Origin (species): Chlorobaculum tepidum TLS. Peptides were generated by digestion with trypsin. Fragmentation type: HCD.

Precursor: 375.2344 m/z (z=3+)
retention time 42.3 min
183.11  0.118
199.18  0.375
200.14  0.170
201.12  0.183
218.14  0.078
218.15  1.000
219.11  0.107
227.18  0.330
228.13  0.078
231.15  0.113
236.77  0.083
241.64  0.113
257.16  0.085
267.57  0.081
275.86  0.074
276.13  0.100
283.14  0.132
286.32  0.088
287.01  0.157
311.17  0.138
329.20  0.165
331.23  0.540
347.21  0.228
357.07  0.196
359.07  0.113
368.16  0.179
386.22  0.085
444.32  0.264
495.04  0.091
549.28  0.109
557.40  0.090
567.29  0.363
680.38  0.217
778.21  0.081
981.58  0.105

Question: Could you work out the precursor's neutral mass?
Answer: 1122.681 Da, which is the difference m/z − 1.00728 multiplied by 3.

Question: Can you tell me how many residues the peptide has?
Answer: The peptide has 10 residues.

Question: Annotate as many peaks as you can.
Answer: {"y2": 218.15, "y3": 331.23, "y4": 444.32, "y5": 557.40, "b2": 200.14, "b3": 347.21, "b5": 567.29, "b6": 680.38, "y2-NH3": 201.12, "b2-NH3": 183.11, "b3-H2O": 329.20, "b5-H2O": 549.28, "internal LI-CO": 199.18, "internal AF": 219.11, "internal LI": 227.18, "internal FYG": 368.16}

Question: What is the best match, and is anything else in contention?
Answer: KAFYGLILAK
Confidence in the match: firm, 99%
Runners-up: n/a

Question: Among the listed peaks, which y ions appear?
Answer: y2, y3, y4 and y5.

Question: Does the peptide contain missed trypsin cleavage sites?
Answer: 1, namely after K1.